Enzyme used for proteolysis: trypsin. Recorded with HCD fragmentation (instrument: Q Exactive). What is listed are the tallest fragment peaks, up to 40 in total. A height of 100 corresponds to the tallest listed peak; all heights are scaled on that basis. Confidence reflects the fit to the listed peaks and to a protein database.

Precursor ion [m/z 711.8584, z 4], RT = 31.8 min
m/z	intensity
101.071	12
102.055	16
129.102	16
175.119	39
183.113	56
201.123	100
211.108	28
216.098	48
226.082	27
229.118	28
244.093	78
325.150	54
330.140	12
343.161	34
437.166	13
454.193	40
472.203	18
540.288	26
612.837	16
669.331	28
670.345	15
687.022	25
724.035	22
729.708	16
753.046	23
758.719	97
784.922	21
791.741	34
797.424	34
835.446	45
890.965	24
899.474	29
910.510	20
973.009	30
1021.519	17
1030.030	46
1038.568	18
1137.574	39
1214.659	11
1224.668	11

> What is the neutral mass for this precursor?
The expression (m/z − 1.00728) × 4 evaluates to 2843.404 Da.

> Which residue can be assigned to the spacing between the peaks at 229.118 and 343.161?
Spacing 114.043 -> asparagine (N), residue mass 114.043.

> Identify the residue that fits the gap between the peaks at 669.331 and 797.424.
Peak-to-peak difference 128.093; matches lysine (K), residue mass 128.095.

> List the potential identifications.
EVNEVSQNFQTTKDSVQLKEHLDR - 99%

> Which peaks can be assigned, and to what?
a2	201.12
y19³⁺	758.72
internal-NE	244.09
b3-H2O	325.15
internal-SQ	216.10
y17²⁺	1030.03
y14²⁺	835.45
b4-H2O	454.19
y1	175.12
y19²⁺	1137.57
y6	797.42
b3	343.16
y20³⁺	791.74
y16²⁺	973.01
y15²⁺	899.47
b2-H2O	211.11
y5	669.33
b2	229.12
internal-NE-H2O	226.08
y4	540.29
y17³⁺	687.02
y15-NH3²⁺	890.97
y13²⁺	784.92
y7	910.51
y8	1038.57
b4	472.20
y17-NH3²⁺	1021.52
y10²⁺	612.84
y18³⁺	729.71
a1	102.06
y11²⁺	670.35
internal-SQN	330.14
Q immonium	101.07
y10	1224.67

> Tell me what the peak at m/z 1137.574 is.
The peak at m/z 1137.574 is y19²⁺: the last 19 residues (SQNFQTTKDSVQLKEHLDR), charge 2+.